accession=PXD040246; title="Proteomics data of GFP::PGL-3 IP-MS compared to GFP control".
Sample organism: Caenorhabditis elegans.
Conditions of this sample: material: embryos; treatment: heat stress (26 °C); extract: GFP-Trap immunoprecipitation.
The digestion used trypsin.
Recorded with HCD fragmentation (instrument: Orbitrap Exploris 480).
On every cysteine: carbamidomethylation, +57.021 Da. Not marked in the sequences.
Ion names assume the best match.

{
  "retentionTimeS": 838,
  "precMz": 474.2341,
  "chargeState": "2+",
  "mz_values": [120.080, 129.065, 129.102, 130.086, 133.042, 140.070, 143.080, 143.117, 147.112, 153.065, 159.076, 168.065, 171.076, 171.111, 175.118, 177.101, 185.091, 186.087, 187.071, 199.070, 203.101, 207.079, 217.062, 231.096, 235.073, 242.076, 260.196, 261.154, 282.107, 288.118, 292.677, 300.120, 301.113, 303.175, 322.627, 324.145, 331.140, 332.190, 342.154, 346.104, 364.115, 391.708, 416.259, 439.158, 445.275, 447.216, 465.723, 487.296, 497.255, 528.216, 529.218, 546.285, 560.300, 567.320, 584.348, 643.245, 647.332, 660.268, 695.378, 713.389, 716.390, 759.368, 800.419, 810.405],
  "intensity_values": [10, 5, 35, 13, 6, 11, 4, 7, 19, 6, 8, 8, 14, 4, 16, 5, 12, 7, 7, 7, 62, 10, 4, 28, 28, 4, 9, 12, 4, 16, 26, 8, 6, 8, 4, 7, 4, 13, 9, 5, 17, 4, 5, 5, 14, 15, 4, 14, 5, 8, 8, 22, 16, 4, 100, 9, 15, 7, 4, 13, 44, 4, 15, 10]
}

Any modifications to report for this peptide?
Yes. On the peptide: oxidation on M1.

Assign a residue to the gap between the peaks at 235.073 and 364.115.
The step is 129.042; glutamate (E) has residue mass 129.043 and matches it.

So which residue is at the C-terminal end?
Arginine, written R.

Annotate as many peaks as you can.
175.118 y1 +R, 303.175 y2 +Q, 416.259 y3 +L, 487.296 y4 +A, 584.348 y5 +P, 292.677 y5++, 713.389 y6 +E, 800.419 y7 +S, 235.073 b2 +M(ox)S, 364.115 b3 +E, 567.320 y5-NH3, 695.378 y6-H2O, 391.708 y7-H2O++, 171.076 b2-CH4SO, 217.062 b2-H2O, 300.120 b3-CH4SO, 346.104 b3-H2O, 207.079 a2, 465.723 precursor-NH3++

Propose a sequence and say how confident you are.
M(ox)SEPALQR
Estimated confidence: 99%